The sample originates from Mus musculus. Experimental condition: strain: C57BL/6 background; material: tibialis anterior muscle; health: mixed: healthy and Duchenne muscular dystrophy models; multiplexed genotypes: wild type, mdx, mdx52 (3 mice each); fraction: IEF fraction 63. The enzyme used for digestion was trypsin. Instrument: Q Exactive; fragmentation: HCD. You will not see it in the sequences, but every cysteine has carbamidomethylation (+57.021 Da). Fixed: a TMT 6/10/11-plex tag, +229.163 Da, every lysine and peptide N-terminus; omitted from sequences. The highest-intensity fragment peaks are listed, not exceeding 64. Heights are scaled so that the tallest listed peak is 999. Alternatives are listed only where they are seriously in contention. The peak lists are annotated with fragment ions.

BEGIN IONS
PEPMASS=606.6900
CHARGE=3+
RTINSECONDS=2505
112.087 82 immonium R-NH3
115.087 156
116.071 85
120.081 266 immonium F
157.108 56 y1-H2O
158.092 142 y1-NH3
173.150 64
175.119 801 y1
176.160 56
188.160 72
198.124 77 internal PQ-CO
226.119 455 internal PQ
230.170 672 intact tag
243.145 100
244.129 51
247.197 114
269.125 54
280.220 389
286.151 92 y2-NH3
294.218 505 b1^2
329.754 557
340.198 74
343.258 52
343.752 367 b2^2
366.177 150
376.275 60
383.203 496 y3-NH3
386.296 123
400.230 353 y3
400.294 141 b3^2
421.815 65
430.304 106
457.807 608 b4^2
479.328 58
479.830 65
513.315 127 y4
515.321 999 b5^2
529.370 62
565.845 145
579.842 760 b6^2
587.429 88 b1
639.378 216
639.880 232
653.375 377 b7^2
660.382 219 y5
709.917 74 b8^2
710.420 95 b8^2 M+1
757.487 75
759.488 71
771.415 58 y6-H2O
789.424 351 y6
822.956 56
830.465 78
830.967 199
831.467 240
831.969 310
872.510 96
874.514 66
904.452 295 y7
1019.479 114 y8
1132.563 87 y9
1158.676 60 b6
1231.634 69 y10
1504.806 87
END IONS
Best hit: KVIDDEFLPQR (0.99)
Formula: C77[13C]8H138N18[15N]2O23; Calculated mass: 1817.0453 Da; Intensity explained: 67%; Bond coverage: 9 of 10; Taxon: Mus musculus